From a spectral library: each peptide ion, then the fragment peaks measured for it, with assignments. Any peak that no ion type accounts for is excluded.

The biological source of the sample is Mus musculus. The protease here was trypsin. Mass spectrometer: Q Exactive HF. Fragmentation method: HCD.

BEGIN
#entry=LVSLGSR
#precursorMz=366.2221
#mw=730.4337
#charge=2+
ProductMz & INTENSITY & annotation \\
158.092 & 10 & y1-NH3 \\
173.128 & 10 & internal-SL-CO \\
175.118 & 17 & y1 \\
185.164 & 66 & a2 \\
187.108 & 2 & internal-VS \\
201.122 & 4 & internal-SL \\
213.159 & 11 & b2 \\
245.124 & 4 & y2-NH3 \\
258.145 & 3 & internal-SLG \\
282.181 & 2 & b3-H2O \\
302.145 & 11 & y3-NH3 \\
319.171 & 11 & y3 \\
415.228 & 2 & y4-NH3 \\
432.255 & 9 & y4 \\
501.275 & 4 & y5-H2O \\
502.260 & 4 & y5-NH3 \\
519.286 & 100 & y5 \\
600.345 & 3 & y6-H2O \\
618.355 & 16 & y6 \\
END
Reliability: 99%

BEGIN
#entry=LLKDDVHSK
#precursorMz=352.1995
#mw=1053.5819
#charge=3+
ProductMz & INTENSITY & annotation \\
129.102 & 100 & y1-H2O \\
130.086 & 25 & y1-NH3 \\
147.113 & 29 & y1 \\
186.106 & 5 & y3^2 \\
199.180 & 20 & a2 \\
234.145 & 14 & y2 \\
371.202 & 11 & y3 \\
405.708 & 7 & y7-H2O^2 \\
406.204 & 9 & y7-NH3^2 \\
414.713 & 13 & y7^2 \\
439.194 & 11 & internal-DVHS \\
467.188 & 6 & internal-DDVH \\
470.272 & 5 & y4 \\
471.255 & 5 & y8^2 \\
567.286 & 5 & y5-H2O \\
585.301 & 6 & y5 \\
682.313 & 7 & y6-H2O \\
700.325 & 17 & y6 \\
828.420 & 8 & y7 \\
END
Reliability: 99%

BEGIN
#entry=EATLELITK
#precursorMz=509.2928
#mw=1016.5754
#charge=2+
ProductMz & INTENSITY & annotation \\
129.102 & 100 & y1-H2O \\
130.086 & 92 & y1-NH3 \\
147.112 & 96 & y1 \\
173.091 & 53 & a2 \\
183.076 & 24 & b2-H2O \\
201.087 & 19 & b2 \\
248.160 & 87 & y2 \\
344.183 & 24 & internal-TLE \\
356.216 & 24 & internal-LEL \\
361.243 & 36 & y3 \\
474.328 & 33 & y4 \\
585.363 & 18 & y5-H2O \\
603.369 & 58 & y5 \\
716.454 & 22 & y6 \\
817.502 & 20 & y7 \\
END
Reliability: 99%